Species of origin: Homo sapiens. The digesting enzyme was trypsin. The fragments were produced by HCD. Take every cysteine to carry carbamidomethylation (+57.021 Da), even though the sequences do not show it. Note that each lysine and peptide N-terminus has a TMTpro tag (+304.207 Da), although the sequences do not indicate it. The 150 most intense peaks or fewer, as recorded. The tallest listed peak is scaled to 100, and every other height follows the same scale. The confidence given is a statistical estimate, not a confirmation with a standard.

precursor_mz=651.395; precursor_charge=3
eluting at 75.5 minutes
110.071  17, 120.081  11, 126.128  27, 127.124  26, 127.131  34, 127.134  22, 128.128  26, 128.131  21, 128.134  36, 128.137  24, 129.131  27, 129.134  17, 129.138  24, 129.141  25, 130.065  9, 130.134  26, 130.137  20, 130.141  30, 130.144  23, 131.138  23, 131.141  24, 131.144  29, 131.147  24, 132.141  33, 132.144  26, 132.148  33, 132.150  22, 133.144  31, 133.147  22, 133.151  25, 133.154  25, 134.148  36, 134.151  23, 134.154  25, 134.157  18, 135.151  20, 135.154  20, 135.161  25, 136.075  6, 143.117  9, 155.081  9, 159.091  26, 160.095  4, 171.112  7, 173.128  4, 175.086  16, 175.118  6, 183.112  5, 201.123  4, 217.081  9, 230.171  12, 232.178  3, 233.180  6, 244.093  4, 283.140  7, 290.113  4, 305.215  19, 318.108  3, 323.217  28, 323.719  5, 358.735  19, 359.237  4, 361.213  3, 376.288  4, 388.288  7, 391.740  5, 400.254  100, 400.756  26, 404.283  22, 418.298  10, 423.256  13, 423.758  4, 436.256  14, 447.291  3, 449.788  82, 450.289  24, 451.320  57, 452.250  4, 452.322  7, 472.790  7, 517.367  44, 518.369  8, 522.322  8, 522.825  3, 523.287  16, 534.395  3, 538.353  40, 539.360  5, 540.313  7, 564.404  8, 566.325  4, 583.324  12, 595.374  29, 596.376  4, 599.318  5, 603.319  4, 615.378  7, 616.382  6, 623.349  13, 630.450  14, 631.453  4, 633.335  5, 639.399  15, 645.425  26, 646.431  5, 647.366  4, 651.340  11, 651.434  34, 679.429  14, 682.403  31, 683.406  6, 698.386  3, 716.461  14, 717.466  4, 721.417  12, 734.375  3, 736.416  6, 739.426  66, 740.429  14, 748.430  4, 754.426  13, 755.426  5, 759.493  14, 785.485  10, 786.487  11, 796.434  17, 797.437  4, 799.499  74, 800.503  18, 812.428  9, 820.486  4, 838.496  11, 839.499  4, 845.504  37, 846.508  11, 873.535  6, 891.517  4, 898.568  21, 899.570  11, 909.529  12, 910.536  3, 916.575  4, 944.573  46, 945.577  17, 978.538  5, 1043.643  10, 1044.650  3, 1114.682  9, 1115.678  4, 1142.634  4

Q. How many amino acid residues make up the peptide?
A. 12 residues long.

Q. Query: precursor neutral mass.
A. 1951.163 Da, from (m/z − 1.00728) × 3.

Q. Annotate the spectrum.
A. 451.320: y1+ +K, 564.404: y2+ +L, 679.429: y3+ +D, 540.313: y7++, 418.298: b1+ +I, 517.367: b2+ +V, 630.450: b3+ +I, 759.493: b4+ +E, 873.535: b5+ +N, 944.573: b6+ +A, 1142.634: b8-H2O+, 916.575: a6+, 305.215: intact tag, 126.128: reporter, 127.124: reporter, 127.131: reporter, 127.134: reporter, 128.128: reporter, 128.131: reporter, 128.134: reporter, 128.137: reporter, 129.131: reporter, 129.134: reporter, 129.138: reporter, 129.141: reporter, 130.134: reporter, 130.137: reporter, 130.141: reporter, 130.144: reporter, 131.138: reporter, 131.141: reporter, 131.144: reporter, 131.147: reporter, 132.141: reporter, 132.144: reporter, 132.148: reporter, 132.150: reporter, 133.144: reporter, 133.147: reporter, 133.151: reporter, 133.154: reporter, 134.148: reporter, 134.151: reporter, 134.154: reporter, 134.157: reporter, 135.151: reporter, 135.154: reporter, 135.161: reporter, 452.322: y1+ isotope, 518.369: b2+ isotope, 631.453: b3+ isotope, 945.577: b6+ isotope

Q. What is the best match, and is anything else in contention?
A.
1. IVIENAESIDLK (90%)

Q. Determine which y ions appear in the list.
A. y1, y2, y3 and y7.

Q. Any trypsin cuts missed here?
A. None were missed.